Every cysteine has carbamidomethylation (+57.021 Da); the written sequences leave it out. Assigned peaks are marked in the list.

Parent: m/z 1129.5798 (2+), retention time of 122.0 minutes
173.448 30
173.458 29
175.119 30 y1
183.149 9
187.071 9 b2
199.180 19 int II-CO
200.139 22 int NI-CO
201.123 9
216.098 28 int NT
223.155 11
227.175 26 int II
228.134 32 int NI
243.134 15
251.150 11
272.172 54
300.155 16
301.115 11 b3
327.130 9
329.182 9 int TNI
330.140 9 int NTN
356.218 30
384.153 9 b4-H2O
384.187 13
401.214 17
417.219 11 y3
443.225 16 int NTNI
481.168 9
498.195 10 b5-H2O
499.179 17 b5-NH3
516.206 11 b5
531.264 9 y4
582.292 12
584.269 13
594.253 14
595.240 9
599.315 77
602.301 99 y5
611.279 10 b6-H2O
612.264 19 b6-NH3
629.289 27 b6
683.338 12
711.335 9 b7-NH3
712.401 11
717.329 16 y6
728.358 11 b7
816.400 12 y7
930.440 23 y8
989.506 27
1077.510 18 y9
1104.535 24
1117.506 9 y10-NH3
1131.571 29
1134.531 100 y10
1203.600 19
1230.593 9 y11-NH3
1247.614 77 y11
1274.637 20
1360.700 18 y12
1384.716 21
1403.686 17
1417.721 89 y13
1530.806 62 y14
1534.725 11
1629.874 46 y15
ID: GENTNIVLGIIGFNVDANQNR
Reliability: 0.99
PTMs: none
Chemical formula: C96H156N30O33
Theoretical neutral mass: 2257.1451 Da
Mass error: -0.0 ppm
Explained intensity: 62%
Protein match: von Willebrand factor type A domain protein (HMPREF0397_0220, D5RAI5)
Position in protein: 317-337
Precursor neutral mass: 2257.145 Da
Order not fixed by the main ion series: G1-E2, T4-N5, Q19-N20

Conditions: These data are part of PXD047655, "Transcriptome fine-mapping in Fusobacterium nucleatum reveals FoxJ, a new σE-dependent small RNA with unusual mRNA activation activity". The sample was obtained from Fusobacterium nucleatum subsp. nucleatum ATCC 23726. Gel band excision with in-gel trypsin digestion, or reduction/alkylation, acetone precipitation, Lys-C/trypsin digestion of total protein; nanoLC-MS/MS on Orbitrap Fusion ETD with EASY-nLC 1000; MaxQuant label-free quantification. Protease used: trypsin. Mass spectrometer Orbitrap Fusion, fragmentation HCD.